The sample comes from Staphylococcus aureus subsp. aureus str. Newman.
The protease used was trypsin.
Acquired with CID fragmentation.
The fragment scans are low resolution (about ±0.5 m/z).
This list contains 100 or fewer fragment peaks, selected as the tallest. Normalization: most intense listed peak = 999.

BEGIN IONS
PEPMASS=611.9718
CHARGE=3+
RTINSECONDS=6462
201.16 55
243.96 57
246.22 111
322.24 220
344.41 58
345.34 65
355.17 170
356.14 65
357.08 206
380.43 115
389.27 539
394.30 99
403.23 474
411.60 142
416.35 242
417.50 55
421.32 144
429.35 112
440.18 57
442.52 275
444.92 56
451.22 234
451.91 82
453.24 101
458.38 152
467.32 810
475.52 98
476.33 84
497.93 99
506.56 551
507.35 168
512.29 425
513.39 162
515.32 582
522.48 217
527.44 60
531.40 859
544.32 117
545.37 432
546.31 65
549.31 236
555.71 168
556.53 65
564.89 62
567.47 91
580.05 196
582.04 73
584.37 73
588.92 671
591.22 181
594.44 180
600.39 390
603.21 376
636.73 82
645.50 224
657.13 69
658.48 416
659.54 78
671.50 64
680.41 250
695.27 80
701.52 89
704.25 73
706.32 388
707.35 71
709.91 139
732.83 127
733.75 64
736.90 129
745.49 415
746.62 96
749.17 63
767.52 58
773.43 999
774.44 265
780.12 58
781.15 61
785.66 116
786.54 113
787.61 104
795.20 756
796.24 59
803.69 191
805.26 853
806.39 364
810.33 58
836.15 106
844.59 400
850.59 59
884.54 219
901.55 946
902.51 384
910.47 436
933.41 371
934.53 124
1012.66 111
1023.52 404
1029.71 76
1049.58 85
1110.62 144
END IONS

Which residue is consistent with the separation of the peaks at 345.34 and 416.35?
A residue mass of 71.04, that of alanine (A), matches the observed gap of 71.01.

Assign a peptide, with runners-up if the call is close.
DGRFDDVQQDIEAVVK
Confidence: 99%
Alternative assignments: none found

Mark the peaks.
y2+ (246.22), y3+ (345.34), b7++ (403.23), y4+ (416.35), y4+ isotope (417.50), y8++ (451.22), b8++ (467.32), y9++ (515.32), b9-H2O++ (522.48), y5-H2O+ (527.44), b9++ (531.40), y5+ (545.37), y5+ isotope (546.31), y10++ (564.89), b10++ (588.92), b5+ (591.22), b11++ (645.50), y6+ (658.48), y6+ isotope (659.54), b6+ (706.32), b6+ isotope (707.35), b12++ (709.91), b13++ (745.49), y7+ (773.43), y7+ isotope (774.44), b14++ (795.20), b7+ (805.26), b7+ isotope (806.39), b15++ (844.59), y8-NH3+ (884.54), y8+ (901.55), y8+ isotope (902.51), b8+ (933.41), b8+ isotope (934.53), y9+ (1029.71), y10-H2O+ (1110.62)

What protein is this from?
Deoxyribose-phosphate aldolase 1 (deoC1, P61108), residues 99 to 114 (not unique: other genes encoding it, 1).

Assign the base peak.
That peak, m/z 773.43, is y7+: the last 7 residues (DIEAVVK), charge 1+.